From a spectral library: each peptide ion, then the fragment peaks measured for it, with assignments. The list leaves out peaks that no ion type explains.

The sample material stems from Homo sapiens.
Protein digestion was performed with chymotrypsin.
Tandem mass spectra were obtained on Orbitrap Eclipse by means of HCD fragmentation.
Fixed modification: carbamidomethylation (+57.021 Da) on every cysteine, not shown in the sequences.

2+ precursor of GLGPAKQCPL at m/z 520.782
229.154,100% y(2)|143.117,45% a(2)|407.218,36% y(7)(2+)
813.419,29% y(7)|812.416,28% b(8)|171.113,22% b(2)
716.382,18% y(6)|645.336,18% y(5)
Posterior probability: 99%

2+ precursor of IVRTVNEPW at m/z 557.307
302.150,100% y(2)|812.462,95% b(7)|784.467,76% a(7)
683.419,31% b(6)|185.165,25% a(2)|205.097,21% y(1)
213.160,11% b(2)|795.439,11% b(7)-17|569.378,10% b(5)
901.456,9% y(7)|455.260,6% b(8)(2+)|541.384,6% a(5)
Posterior probability: 99%

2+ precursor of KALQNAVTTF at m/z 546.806
166.086,100% y(1)|120.081,61% immonium F|267.134,58% y(2)
626.366,50% b(6)|725.436,49% b(7)|808.473,35% b(8)-18
203.103,34% int. TT|826.483,27% b(8)|185.092,24% int. TT-18
555.327,23% b(5)|809.465,20% b(8)-17|175.108,19% int. TT-28
609.342,18% b(6)-17|708.410,17% b(7)-17|538.305,13% b(5)-17
927.534,13% b(9)|249.124,12% y(2)-18|313.686,12% b(6)(2+)
427.232,12% int. ALQN|201.124,12% int. VT|185.129,12% int. AL
Posterior probability: 99%